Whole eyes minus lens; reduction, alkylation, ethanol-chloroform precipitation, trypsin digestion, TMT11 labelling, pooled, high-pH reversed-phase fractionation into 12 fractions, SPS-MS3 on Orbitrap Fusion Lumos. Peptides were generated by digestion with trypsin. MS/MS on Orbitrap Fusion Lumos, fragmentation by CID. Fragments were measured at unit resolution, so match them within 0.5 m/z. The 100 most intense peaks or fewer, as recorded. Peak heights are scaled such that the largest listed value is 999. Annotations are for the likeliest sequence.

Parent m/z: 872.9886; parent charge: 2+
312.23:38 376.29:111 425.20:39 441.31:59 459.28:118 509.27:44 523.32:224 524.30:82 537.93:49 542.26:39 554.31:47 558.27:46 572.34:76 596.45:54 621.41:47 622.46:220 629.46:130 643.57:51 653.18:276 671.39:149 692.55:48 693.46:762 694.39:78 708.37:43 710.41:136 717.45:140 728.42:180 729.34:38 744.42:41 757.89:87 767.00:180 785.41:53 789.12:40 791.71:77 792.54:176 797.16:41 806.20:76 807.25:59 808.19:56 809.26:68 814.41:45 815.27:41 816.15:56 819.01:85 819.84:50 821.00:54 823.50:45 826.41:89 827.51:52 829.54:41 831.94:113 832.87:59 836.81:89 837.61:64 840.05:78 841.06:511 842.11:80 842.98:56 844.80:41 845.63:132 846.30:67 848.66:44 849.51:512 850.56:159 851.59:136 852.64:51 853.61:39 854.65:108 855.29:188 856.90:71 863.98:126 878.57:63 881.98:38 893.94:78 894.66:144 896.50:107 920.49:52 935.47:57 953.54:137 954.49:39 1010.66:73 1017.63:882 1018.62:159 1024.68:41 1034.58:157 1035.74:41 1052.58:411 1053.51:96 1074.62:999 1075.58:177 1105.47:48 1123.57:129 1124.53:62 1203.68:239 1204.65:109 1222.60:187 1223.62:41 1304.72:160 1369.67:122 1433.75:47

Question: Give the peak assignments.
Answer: 376.29 y(1) +K[TMT6plex] | 523.32 y(2) +M[Oxidation] | 622.46 y(3) +V | 693.46 y(4) +A | 792.54 y(5) +V | 849.51 y(6) +G | 920.49 y(7) +A | 1017.63 y(8) +P | 1074.62 y(9) +G | 537.93 y(9)^2+ | 1203.68 y(10) +E | 1304.72 y(11) +T | 1433.75 y(12) +E | 717.45 y(12)^2+ | 767.00 y(13)^2+ +V | 823.50 y(14)^2+ +L | 312.23 b(3) +VLV | 441.31 b(4) +E | 542.26 b(5) +T | 671.39 b(6) +E | 728.42 b(7) +G | 896.50 b(9) +PA | 953.54 b(10) +G | 1052.58 b(11) +V | 1123.57 b(12) +A | 1222.60 b(13) +V | 1369.67 b(14) +M[Oxidation] | 710.41 b(7)-H2O | 878.57 b(9)-H2O | 935.47 b(10)-H2O | 1034.58 b(11)-H2O | 863.98 precursor-H2O^2+ | 694.39 y(4) isotope | 729.34 b(7) isotope | 850.56 y(6) isotope | 954.49 b(10) isotope | 1018.62 y(8) isotope | 1035.74 b(11)-H2O isotope | 1053.51 b(11) isotope | 1075.58 y(9) isotope | 1124.53 b(12) isotope | 1223.62 b(13) isotope

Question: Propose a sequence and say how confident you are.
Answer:
#1 VLVETEGPAGVAVM[Oxidation]K[TMT6plex], confident

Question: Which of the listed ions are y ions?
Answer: y1, y2, y3, y4, y5, y6, y7, y8, y9, y10, y11, y12, y13 and y14.

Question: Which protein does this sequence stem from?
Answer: Enoyl-CoA delta isomerase 1, mitochondrial (Eci1, P42125), residues 34 to 48.